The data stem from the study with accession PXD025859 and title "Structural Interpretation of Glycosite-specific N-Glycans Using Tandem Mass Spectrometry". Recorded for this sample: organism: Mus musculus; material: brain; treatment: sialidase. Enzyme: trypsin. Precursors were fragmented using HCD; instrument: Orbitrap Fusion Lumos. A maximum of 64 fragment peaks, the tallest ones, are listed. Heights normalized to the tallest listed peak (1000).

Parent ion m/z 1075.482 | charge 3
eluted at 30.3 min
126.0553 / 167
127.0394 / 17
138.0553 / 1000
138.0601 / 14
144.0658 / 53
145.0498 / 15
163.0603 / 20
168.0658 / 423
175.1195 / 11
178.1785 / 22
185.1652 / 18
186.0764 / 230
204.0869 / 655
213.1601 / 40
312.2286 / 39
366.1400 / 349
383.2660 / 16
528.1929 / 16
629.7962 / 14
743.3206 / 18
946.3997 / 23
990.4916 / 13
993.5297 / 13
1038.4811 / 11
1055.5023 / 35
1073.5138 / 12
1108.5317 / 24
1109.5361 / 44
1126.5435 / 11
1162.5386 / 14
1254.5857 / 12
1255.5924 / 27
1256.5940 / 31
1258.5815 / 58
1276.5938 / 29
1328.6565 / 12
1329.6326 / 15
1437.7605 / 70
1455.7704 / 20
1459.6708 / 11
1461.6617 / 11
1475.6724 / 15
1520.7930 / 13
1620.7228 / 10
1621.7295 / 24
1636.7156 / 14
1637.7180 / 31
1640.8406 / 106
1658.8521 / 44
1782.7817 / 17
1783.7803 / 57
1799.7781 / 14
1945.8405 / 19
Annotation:
1073.5138  y10
213.1601  b2
312.2286  b3
383.2660  b4
993.5297  b10
1055.5023  y10-H2O
1126.5435  y11-H2O
185.1652  a2
138.0553  HexNAc fragment oxonium
144.0658  HexNAc fragment oxonium
168.0658  HexNAc-2H2O oxonium
186.0764  HexNAc-H2O oxonium
204.0869  HexNAc oxonium
366.1400  HexHexNAc oxonium
528.1929  Hex2HexNAc oxonium
1455.7704  Y0
1658.8521  Y1
Proposed peptides:
#1 VLVAPPSEEANTTK plus an N-glycan near 1769 Da; its composition is open - fairly high
Precursor neutral mass: 3223.424 Da